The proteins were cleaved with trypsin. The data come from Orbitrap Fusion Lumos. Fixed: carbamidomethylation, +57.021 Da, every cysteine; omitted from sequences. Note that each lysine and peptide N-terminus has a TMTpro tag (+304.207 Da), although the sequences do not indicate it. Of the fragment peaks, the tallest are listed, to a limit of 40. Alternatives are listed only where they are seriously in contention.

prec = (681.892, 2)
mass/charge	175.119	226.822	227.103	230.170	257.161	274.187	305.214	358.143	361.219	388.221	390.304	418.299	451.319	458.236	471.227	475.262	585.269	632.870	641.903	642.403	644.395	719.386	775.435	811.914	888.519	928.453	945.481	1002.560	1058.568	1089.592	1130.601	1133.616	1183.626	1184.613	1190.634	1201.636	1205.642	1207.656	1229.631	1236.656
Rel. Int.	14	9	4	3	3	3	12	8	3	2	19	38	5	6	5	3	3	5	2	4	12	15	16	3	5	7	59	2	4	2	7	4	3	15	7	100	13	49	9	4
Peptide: LPEMINSVR
Probability: 99%
Competing matches: none
Modified residues: only the fixed ones | Elemental formula: C53[13C]7H104N14[15N]2O17S | Calculated mass: 1361.7662 Da | Explained intensity: 49% | Cleavages seen: 7 of 8 | Neutral mass: 1361.769 Da
Fragment ions:
ion	m/z
y1	175.119
internal PE	227.103
y2-NH3	257.161
y2	274.187
cleaved tag	305.214
internal PEM	358.143
y3	361.219
a1	390.304
b1	418.299
y4-NH3	458.236
internal PEMI	471.227
y4	475.262
internal PEMIN	585.269
b3	644.395
y6	719.386
b4	775.435
b5	888.519
y8-NH3	928.453
y8	945.481
b6	1002.560
b7	1089.592